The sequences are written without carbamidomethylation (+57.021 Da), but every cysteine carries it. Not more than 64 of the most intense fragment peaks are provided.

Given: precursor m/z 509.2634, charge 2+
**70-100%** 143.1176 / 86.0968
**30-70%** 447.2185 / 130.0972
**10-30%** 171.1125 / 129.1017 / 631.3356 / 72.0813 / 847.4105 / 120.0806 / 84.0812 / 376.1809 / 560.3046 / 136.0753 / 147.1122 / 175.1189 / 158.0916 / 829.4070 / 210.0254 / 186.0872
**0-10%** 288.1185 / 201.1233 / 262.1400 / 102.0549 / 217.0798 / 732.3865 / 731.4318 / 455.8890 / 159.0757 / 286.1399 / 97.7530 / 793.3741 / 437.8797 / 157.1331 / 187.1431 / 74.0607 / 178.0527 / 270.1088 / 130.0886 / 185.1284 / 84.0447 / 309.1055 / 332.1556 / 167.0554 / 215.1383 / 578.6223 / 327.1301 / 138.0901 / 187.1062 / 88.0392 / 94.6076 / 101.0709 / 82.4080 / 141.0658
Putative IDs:
1) GLDTAIANDK | near certain
Modified residues: none
Calculated monoisotopic mass: 1016.5138 Da
Mass error: -1.6 ppm
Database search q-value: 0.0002
Protein: Metalloenzyme superfamily protein (SAMN05444388_10637, A0A1M5PSH9)
Observed mass: 1016.512 Da
Labelled peaks: imm T 74.06; imm K-NH3 84.08; imm L/I 86.10; imm D 88.04; y1-H2O 129.10; y1-NH3 130.09; a2 143.12; y1 147.11; internal AI-CO 157.13; internal AN-CO 158.09; b2 171.11; internal AI 185.13; internal AN 186.09; internal DT 217.08; y2 262.14; internal DTA-H2O 270.11; b3 286.14; internal DTA 288.12; y3 376.18; y4 447.22; y5 560.30; y6 631.34; y7 732.39; y8-H2O 829.41; y8 847.41

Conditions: The sample comes from Flavobacterium johnsoniae. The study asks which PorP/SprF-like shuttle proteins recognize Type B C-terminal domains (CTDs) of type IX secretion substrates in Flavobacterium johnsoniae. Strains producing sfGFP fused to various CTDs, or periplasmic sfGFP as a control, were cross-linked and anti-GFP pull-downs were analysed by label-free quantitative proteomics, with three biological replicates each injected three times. Sample conditions: strain: CJ1827 (streptomycin-resistant derivative of ATCC 17061); material: cell lysate; medium: Casitone Yeast Extract (CYE); extract: anti-GFP co-immunoprecipitation after DSSO cross-linking. The protein sample was treated with trypsin for digestion. Mass spectrometer: Q Exactive Plus. Multiply charged fragments may be listed at their singly charged m/z, since the data were charge-deconvoluted.